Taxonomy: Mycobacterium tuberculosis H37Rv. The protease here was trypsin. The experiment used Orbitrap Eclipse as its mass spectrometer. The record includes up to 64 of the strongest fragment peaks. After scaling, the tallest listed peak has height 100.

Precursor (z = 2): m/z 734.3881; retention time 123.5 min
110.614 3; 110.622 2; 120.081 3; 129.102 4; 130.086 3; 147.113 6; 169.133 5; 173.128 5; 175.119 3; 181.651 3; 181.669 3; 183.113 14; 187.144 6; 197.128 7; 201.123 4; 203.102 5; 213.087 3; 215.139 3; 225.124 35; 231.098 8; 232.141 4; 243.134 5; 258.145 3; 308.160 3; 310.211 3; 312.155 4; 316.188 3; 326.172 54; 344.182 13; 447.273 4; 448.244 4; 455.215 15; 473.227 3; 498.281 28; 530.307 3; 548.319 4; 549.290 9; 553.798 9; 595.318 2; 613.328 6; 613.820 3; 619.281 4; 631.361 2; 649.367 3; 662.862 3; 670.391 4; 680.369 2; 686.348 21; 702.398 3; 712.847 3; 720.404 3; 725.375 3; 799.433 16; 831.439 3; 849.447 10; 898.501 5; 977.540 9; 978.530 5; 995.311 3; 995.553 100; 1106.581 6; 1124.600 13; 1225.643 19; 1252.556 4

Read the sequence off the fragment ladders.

The neutral mass calculated from the precursor m/z 734.3881 and charge 2+ is 1466.762 Da.

The y ions, taken from the C-terminus, build up from water plus a proton (19.018):
y1 147.113: +128.095 = K
y? 448.244: +301.131 = an unresolved gap
y? 549.290: +101.046 = T
y? 686.348: +137.058 = H
y? 799.433: +113.085 = L/I
y? 898.501: +99.068 = V
y? 995.553: +97.052 = P
y? 1124.600: +129.047 = E
y? 1225.643: +101.043 = T
From the final y ion to the whole peptide (MH+): 242.13 = a gap consistent with E + L/I, or K + N

The b series is read from the N-terminus and starts from a proton (1.007):
b2 243.134: +242.127 = a gap consistent with E + L/I, or K + N
b3 344.182: +101.048 = T
b4 473.227: +129.045 = E

That gives <242.127>TEPVLHT<301.131>K; these steps do not settle the rest. Read L as L or I.

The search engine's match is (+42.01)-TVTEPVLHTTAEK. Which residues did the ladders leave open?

The gap of 242.127 is (+42.01)-TV, calculated 242.127.
The gap of 301.131 is TAE, calculated 301.127.
The peptide's calculated mass is 1466.762 Da.

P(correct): 99%
Identified fragments:
y1-H2O	129.102
y1-NH3	130.086
y1	147.113
internal-PV-CO	169.133
internal-VT-CO	173.128
internal-VT-H2O	183.113
internal-PV	197.128
internal-VT	201.123
internal-TT	203.102
internal-TE-H2O	213.087
a2	215.139
b2-H2O	225.124
internal-TE	231.098
b2	243.134
y2-H2O	258.145
internal-PVL	310.211
a3	316.188
b3-H2O	326.172
b3	344.182
internal-PVLH	447.273
y4	448.244
b4-H2O	455.215
b4	473.227
y9++	498.281
internal-PVLHT	548.319
y5	549.290
y10-H2O++	553.798
y11++	613.328
internal-PVLHTT	649.367
y12++	662.862
y6	686.348
y7	799.433
y8	898.501
y9-H2O	977.540
y9-NH3	978.530
y9	995.553
y10-H2O	1106.581
y10	1124.600
y11	1225.643